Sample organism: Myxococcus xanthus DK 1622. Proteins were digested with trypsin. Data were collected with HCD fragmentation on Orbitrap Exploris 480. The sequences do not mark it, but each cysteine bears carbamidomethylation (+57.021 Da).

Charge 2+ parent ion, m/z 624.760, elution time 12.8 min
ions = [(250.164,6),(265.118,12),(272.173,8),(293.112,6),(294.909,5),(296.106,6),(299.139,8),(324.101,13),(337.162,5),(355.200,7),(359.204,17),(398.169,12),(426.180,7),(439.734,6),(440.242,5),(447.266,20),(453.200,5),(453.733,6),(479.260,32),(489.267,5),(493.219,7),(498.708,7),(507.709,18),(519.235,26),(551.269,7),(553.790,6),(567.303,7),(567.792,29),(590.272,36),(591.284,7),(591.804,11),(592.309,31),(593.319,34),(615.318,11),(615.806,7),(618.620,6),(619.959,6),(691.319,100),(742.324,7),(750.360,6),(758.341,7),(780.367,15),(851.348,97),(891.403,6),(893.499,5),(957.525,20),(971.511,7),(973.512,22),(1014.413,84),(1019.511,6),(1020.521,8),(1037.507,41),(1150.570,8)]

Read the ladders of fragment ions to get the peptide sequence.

The neutral mass calculated from the precursor m/z 624.760 and charge 2+ is 1247.505 Da.

y ladder, starting at 19.018 for water plus a proton, read from the C-terminus:
y2 272.173: +253.155 = a gap that may be P + R (this step gives no order)
y3 359.204: +87.031 = S
y4 519.235: +160.031 = C(+57.02)
y5 590.272: +71.037 = A
y6 691.319: +101.047 = T
y7 851.348: +160.029 = C(+57.02)
y8 1014.413: +163.065 = Y
End of the y ladder to MH+: 234.10 = a gap that may be A + Y, or F + S, or H + P (this step gives no order)

Reading, N- to C-terminus: [234.10 Da]YCTACS[253.155 Da] (unresolved stretches are given as masses).

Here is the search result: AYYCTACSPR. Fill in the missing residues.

Gap 234.10 -> AY (234.100)
Gap 253.155 -> PR (253.154)
Its calculated mass is 1247.506 Da, and the precursor gives 1247.505.

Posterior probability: 99%
Ions assigned:
y6: 691.32
y7: 851.35
y8: 1014.41
y5: 590.27
y4: 519.24
y8^2: 507.71
y3: 359.20
internal YC: 324.10
b3: 398.17
y2: 272.17
y8-H2O^2: 498.71
y7^2: 426.18
internal YC-CO: 296.11
y6-H2O^2: 337.16